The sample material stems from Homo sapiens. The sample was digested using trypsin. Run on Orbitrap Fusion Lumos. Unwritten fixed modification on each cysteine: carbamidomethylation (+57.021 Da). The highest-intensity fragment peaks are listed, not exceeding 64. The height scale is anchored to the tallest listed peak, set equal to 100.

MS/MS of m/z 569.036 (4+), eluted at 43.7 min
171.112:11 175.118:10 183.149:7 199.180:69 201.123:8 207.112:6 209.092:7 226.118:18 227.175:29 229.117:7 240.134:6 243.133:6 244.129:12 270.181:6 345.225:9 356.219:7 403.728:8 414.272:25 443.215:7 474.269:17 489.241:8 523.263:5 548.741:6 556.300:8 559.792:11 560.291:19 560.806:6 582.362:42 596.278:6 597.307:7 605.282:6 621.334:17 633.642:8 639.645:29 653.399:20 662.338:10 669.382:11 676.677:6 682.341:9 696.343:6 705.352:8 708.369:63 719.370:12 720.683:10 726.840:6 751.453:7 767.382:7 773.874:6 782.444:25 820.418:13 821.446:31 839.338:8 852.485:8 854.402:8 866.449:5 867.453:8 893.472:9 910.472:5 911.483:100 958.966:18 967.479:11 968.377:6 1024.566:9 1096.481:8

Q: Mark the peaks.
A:
175.118,y(1)
201.123,a(2)
229.117,b(2)
345.225,y(3)
474.269,y(4)
597.307,y(10)^2
621.334,y(5)
639.645,y(16)^3
682.341,y(17)^3
696.343,y(12)-H2O^2
705.352,y(12)^2
708.369,y(6)
720.683,y(18)^3
726.840,b(12)^2
773.874,y(13)^2
821.446,y(7)
958.966,y(16)^2

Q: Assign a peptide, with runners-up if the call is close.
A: IDKPLCHSEDEKLSFEAVR [high]

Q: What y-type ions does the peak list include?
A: y1, y3, y4, y5, y6, y7, y10, y12, y13, y16, y17 and y18.